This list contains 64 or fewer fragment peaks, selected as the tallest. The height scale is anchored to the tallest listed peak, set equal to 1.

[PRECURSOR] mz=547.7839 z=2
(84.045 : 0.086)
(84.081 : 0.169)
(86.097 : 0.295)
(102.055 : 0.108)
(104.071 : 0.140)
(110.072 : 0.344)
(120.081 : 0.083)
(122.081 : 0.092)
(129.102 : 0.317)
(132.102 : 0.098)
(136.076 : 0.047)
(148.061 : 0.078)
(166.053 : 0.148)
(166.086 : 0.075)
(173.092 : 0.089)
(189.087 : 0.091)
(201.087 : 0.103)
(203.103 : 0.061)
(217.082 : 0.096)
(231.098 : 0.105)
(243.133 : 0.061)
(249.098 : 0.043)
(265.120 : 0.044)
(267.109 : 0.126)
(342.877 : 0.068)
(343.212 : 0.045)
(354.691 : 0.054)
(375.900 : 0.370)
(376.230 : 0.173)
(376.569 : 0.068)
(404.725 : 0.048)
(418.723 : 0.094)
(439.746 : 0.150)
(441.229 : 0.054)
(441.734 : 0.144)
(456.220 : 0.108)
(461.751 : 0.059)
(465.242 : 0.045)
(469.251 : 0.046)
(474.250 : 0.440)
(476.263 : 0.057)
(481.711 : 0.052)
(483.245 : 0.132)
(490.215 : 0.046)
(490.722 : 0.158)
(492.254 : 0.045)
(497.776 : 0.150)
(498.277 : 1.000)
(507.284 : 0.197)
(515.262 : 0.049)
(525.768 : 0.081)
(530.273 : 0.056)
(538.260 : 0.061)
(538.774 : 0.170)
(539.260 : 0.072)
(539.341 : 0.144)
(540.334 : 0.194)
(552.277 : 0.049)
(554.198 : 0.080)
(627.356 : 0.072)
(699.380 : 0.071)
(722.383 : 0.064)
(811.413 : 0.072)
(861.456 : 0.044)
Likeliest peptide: SERAVRETF
Est. probability: 0.90
Modified residues: none | Elemental formula: C46H75N15O16 | Bond coverage: 4 of 8 | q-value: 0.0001 | Taxon: Homo sapiens | Order taken from the database: S1-E2, A4-V5, R6-T8
Fragment assignments:
| m/z | ion |
|---|---|
| 166.086 | y1+ |
| 552.277 | y4+ |
| 722.383 | y6+ |
| 439.746 | y7++ |
| 217.082 | b2+ |
| 465.242 | b8++ |
| 861.456 | y7-NH3+ |
| 189.087 | a2+ |
| 538.774 | precursor-H2O++ |
| 84.045 | imm. E-H2O |
| 102.055 | imm. E |
| 120.081 | imm. F |

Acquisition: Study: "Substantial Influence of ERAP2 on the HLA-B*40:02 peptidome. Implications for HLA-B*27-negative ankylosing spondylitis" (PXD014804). The sample is from Homo sapiens. Conditions of this sample: strain: HMy2.C1R transfected with HLA-B*40:02; material: B lymphoblastoid cells; extract: HLA class I-bound peptides (W6/32 immunoaffinity, acid elution). Protease digestion: not performed. Data were collected with HCD fragmentation on Q Exactive.